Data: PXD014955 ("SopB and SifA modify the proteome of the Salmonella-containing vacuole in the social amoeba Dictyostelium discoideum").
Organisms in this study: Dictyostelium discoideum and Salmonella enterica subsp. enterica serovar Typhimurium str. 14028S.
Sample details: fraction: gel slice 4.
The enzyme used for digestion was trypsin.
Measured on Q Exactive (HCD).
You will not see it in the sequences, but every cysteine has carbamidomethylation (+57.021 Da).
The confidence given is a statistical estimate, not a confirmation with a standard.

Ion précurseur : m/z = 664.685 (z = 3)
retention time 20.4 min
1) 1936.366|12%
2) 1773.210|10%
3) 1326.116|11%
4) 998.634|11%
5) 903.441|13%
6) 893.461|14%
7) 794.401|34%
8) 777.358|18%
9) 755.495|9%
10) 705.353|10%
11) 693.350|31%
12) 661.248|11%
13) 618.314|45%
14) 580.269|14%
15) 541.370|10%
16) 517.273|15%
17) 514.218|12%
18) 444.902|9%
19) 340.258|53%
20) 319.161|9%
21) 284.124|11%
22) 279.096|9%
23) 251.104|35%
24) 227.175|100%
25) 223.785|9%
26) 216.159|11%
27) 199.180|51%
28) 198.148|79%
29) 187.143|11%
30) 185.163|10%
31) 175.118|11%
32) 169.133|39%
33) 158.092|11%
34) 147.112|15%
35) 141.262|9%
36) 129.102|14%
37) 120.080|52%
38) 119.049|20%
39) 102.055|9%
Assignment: LLLVPVDSDM[+15.9949]VTIDNFGK
Probability correct: 90%
Intensity explained: 47% | Organism: Dictyostelium discoideum | Residues the ladder does not order: P5-M10, D14-G17
Fragment assignments: [(120.080, "Imm-F"), (129.102, "y1-18"), (147.112, "y1"), (199.180, "a2"), (227.175, "b2"), (340.258, "b3"), (580.269, "y5"), (661.248, "int. PVDSDM[+15.9949]"), (693.350, "y6"), (777.358, "y14^2"), (794.401, "y7"), (893.461, "y8")]